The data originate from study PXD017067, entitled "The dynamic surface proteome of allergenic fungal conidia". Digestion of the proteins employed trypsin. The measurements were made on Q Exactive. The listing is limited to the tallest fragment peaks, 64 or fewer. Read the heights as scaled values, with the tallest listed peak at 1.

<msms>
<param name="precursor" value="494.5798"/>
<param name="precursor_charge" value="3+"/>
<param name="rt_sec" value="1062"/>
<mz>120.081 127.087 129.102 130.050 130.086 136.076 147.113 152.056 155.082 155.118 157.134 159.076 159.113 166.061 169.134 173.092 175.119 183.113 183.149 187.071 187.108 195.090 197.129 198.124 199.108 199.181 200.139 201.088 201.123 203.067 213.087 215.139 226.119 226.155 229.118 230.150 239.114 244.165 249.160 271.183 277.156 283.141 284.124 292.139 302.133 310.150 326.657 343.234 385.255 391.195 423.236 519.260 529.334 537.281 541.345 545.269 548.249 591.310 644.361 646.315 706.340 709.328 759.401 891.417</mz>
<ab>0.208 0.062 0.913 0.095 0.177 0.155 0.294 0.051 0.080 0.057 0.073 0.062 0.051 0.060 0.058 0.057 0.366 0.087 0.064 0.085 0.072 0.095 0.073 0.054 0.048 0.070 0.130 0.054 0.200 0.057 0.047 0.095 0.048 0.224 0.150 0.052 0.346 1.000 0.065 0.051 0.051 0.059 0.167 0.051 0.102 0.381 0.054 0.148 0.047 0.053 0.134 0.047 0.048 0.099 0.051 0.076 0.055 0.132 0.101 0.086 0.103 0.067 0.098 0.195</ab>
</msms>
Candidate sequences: {"THALNDGEDSVVPK": "confident, 99%"}
Mods: none
Molecular formula: C62H100N18O24
Calculated mass: 1480.7158 Da
Share of listed intensity explained: 51%
Bond coverage: 11 of 13
Precursor neutral mass: 1480.718 Da
Stretches of unproven order: T1-H2, S10-V11
Assigned peaks:
ion	m/z
y1	147.113
y2	244.165
y3	343.234
y5	529.334
y6	644.361
b2	239.114
b3	310.150
b4	423.236
b5	537.281
b6^2	326.657
b7	709.328
y1-H2O	129.102
y1-NH3	130.086
y2-H2O	226.155
b3-H2O	292.139
int DSV-H2O	284.124
int DSV	302.133